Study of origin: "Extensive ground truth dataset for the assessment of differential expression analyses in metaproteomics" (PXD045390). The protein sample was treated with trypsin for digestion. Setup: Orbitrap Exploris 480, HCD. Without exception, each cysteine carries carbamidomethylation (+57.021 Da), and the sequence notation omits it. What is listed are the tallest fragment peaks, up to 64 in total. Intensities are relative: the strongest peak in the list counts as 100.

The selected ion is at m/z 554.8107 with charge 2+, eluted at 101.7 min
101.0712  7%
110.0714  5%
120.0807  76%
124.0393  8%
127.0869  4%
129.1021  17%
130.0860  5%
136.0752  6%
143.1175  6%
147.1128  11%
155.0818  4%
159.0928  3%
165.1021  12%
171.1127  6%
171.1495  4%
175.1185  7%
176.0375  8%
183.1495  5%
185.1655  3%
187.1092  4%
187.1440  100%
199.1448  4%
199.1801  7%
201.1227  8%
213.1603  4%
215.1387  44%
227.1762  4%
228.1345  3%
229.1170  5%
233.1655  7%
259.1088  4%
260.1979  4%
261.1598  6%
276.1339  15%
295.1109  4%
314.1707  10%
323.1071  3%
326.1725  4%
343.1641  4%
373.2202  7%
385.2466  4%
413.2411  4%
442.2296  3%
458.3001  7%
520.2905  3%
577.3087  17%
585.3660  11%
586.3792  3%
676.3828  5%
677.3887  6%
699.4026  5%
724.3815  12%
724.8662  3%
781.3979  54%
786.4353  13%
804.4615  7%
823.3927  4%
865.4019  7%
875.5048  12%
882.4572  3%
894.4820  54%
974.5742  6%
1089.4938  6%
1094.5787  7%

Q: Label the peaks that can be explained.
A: {"y(1)": 175.1185, "y(3)": 373.2202, "y(4)": 520.2905, "y(5)": 577.3087, "y(6)": 724.3815, "y(7)": 781.3979, "y(8)": 894.4820, "b(2)": 215.1387, "b(4)": 385.2466, "a(2)": 187.1440, "int. IG-CO": 143.1175, "int. IG": 171.1127, "int. II-CO": 199.1801, "int. II": 227.1762, "immonium F": 120.0807}

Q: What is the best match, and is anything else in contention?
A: {"TIIGFGFPTR": "very high, 99%"}
Likely also present: FQVVDVVASMKPLTK (3+, m/z 554.65): y(1) 147.1128, b(2) 276.1339, y(4) 458.3001, y(7) 804.4615, y(8) 875.5048, y(9) 974.5742